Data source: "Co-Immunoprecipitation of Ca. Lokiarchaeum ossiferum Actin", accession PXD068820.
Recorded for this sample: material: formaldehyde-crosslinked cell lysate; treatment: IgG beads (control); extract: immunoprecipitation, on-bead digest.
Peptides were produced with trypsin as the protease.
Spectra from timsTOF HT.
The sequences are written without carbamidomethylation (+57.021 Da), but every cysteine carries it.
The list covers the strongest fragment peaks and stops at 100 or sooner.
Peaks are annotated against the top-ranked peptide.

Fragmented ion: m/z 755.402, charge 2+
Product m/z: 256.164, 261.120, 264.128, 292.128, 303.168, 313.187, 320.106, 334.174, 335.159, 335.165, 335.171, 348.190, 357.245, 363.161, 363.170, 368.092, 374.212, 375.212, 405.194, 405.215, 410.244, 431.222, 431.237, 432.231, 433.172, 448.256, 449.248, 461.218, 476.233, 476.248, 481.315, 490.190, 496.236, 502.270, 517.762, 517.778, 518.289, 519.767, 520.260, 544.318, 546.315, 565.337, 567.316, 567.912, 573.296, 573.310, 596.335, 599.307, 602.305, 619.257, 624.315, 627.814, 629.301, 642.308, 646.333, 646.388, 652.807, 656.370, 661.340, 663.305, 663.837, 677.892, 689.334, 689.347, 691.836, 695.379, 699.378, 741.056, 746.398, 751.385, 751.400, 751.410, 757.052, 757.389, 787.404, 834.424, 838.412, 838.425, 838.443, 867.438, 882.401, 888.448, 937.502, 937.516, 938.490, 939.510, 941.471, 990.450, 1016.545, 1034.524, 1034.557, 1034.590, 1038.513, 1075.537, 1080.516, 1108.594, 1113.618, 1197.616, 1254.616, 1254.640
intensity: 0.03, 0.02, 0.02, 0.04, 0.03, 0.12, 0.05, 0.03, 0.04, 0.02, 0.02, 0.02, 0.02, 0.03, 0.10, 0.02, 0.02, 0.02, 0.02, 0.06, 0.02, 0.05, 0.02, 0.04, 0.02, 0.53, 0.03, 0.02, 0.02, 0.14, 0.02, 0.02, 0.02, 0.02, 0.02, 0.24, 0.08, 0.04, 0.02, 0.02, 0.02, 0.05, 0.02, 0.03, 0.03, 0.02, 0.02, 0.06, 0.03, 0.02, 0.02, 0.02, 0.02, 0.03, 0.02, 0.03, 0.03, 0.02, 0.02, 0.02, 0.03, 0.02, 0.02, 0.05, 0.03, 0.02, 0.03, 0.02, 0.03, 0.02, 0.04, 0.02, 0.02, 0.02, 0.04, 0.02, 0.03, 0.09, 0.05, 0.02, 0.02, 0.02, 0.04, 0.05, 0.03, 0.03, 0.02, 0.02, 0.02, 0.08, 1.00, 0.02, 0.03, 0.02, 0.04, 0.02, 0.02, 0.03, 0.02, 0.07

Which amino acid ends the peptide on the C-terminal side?
Lysine, i.e. K.

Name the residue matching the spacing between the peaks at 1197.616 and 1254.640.
Observed difference: 57.024. Matching residue: glycine (G). Residue mass: 57.021.

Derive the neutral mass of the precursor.
1508.789 Da; that is (m/z − 1.00728) times 2.

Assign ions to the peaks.
256.164 [b3]; 292.128 [int(AGY)]; 313.187 [b4]; 448.256 [a5]; 476.248 [b5]; 517.778 [y10++]; 565.337 [y5]; 573.310 [b6]; 599.307 [y11++]; 627.814 [y12++]; 746.398 [precursor-H2O++]; 751.400 [y7]; 838.425 [y8]; 937.502 [y9]; 1016.545 [y10-H2O]; 1034.557 [y10]; 1197.616 [y11]; 1254.640 [y12]

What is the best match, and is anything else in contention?
LAAGYPVSGEFGLTK
Confidence: very strong
Other contenders: nothing close

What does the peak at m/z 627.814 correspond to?
m/z 627.814 represents y12++, namely the last 12 residues (GYPVSGEFGLTK), charge 2+.

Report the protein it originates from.
NADH:ubiquinone oxidoreductase-like 20kDa subunit domain-containing protein (NEF87_001642, A0ABY6HR48), residues 213 to 227.

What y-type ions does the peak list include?
y5, y7, y8, y9, y10, y11 and y12.